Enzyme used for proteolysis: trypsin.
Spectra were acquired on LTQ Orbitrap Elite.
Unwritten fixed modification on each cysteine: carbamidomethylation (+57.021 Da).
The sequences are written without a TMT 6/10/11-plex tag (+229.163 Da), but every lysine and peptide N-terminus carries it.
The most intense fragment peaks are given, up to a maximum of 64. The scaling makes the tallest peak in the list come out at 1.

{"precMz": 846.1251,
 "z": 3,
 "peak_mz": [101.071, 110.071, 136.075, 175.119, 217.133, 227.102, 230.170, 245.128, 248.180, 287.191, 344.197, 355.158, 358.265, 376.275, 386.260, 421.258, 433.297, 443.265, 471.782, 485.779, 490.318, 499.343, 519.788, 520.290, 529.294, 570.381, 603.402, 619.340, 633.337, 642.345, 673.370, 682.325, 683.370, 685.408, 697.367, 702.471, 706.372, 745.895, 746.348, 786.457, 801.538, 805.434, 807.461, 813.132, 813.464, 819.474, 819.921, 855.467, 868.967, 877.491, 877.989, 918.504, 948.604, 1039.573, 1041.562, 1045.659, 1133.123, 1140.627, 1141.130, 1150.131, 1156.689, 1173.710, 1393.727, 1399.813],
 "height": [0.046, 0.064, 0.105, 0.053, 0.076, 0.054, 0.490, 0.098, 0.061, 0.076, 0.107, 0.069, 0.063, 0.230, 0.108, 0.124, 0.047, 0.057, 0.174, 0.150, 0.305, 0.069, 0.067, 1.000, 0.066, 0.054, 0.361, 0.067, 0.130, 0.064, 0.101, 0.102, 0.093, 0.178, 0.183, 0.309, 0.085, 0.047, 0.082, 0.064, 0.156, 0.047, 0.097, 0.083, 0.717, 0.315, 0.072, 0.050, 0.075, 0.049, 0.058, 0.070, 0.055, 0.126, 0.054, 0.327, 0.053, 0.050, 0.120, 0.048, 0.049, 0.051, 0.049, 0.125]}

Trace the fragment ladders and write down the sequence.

The neutral mass of the precursor (m/z 846.1251, 3+) is 2535.353 Da.

Series: y; read from: C-terminus; start: water plus a proton (19.018):
y1 376.275: +357.257 = K(+229.16)
y2 490.318: +114.043 = N
y3 603.402: +113.084 = L/I
y4 702.471: +99.069 = V
y5 801.538: +99.067 = V
y6 948.604: +147.066 = F
y7 1045.659: +97.055 = P
y8 1173.710: +128.051 = Q
y10 1399.813: +226.103 = a mass that would fit E + P
Gap from the last y ion to MH+: 1136.55 = a stretch of undetermined residues

In the b series, reading runs from the N-terminus and begins at a proton (1.007):
b1 287.191: +286.184 = G with the terminal +229.16
b2 386.260: +99.069 = V
b3 499.343: +113.083 = L/I
b4 570.381: +71.038 = A
b5 685.408: +115.027 = D

Joining the ladders at b 685.408 and y 1399.813: 452.15 = a stretch of undetermined residues

Putting the steps together: GVLAD[gap 452.15][gap 226.103]QPFVVLNK. This is not a full sequence. Each L may be isoleucine.

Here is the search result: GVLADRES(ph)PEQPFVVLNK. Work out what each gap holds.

452.15: RES(ph), 452.142 by calculation
226.103: PE, 226.095 by calculation
Calculated mass 2535.350 Da; observed 2535.353 Da.

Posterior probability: 0.99
Fragment matches:
376.275 y1
490.318 y2
603.402 y3
702.471 y4
801.538 y5
948.604 y6
1045.659 y7
1173.710 y8
1399.813 y10
287.191 b1
386.260 b2
499.343 b3
570.381 b4
685.408 b5
421.258 b6++
485.779 b7++
682.325 b10++
746.348 b11++
1156.689 y8-NH3
877.491 y13-H3PO4++
1039.573 b8-H3PO4
520.290 b8-H3PO4++
633.337 b10-H3PO4++
1393.727 b11-H3PO4
697.367 b11-H3PO4++
745.895 b12-H3PO4++
868.967 b14-H3PO4++
918.504 b15-H3PO4++
358.265 a2
813.464 p-H3PO4+++
217.133 int(PF-CO)
227.102 int(PE)
245.128 int(PF)
344.197 int(PFV)
355.158 int(PEQ)
443.265 int(PFVV)
101.071 immonium Q
230.170 cleaved tag
877.989 y13-H3PO4++ isotope